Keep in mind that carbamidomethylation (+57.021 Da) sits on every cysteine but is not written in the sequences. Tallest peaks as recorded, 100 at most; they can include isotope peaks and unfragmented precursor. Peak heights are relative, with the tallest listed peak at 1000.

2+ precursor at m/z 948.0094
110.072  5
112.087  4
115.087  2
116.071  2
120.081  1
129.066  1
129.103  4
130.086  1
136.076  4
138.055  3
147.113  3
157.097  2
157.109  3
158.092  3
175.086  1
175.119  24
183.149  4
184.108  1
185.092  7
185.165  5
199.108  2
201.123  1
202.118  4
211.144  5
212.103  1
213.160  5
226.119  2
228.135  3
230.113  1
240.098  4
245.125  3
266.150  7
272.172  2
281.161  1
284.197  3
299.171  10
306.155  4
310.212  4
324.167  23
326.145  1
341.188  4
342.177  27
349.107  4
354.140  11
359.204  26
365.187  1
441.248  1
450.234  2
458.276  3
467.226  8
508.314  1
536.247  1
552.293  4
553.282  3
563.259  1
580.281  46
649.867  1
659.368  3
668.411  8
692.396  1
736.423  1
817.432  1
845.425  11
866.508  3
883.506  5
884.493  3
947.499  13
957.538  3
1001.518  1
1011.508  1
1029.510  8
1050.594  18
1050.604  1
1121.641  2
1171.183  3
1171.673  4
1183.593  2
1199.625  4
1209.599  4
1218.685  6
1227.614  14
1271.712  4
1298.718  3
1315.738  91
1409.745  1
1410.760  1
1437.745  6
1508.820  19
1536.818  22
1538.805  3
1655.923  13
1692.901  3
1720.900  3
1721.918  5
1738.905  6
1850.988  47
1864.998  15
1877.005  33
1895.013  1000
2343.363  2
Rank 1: (pyro)-QQPSRPPAPSPTPLVPSR, 0.90
Modifications: cyclisation to pyroglutamate on the N-terminus | Molecular formula: C84H135N25O25 | Theoretical neutral mass: 1894.0061 Da | Precursor mass error: -1.0 ppm | Intensity explained: 82% | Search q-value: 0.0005 | Neutral mass: 1894.004 Da | Stretches of unproven order: Q1-Q2, P3-S4, P9-S10, P11-T12, P13-L14
Fragment assignments:
m/z 112.087: immonium R-NH3
m/z 157.109: y1-H2O
m/z 158.092: y1-NH3
m/z 175.119: y1
m/z 212.103: a2
m/z 240.098: b2
m/z 245.125: y2-NH3
m/z 266.150: internal PPA
m/z 310.212: internal PLV
m/z 342.177: y3-NH3
m/z 359.204: y3
m/z 441.248: y4-NH3
m/z 450.234: internal PPAPS
m/z 458.276: y4
m/z 508.314: internal PTPLV
m/z 552.293: a5
m/z 563.259: b5-NH3
m/z 580.281: b5
m/z 668.411: y6
m/z 736.423: y14^2+
m/z 817.432: b16^2+
m/z 845.425: b8
m/z 866.508: y8
m/z 1001.518: a10
m/z 1011.508: b10-H2O
m/z 1029.510: b10
m/z 1050.594: y10
m/z 1121.641: y11
m/z 1199.625: a12
m/z 1209.599: b12-H2O
m/z 1218.685: y12
m/z 1227.614: b12
m/z 1298.718: y13-NH3
m/z 1315.738: y13
m/z 1437.745: b14
m/z 1508.820: a15
m/z 1536.818: b15
m/z 1655.923: y16
m/z 1692.901: a17
m/z 1720.900: b17
m/z 1895.013: p

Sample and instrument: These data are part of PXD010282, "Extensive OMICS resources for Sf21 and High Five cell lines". Species in the dataset: Spodoptera frugiperda and Trichoplusia ni. Conditions of this sample: strain: Sf21; material: cells; extract: tryptic peptides, high pH reversed-phase prefractionated; method: MaxQuant Andromeda peak list, HCD FTMS. Proteins were proteolysed with trypsin. These are deconvoluted peaks, so an ion of higher charge, the precursor included, can appear at its 1+ m/z.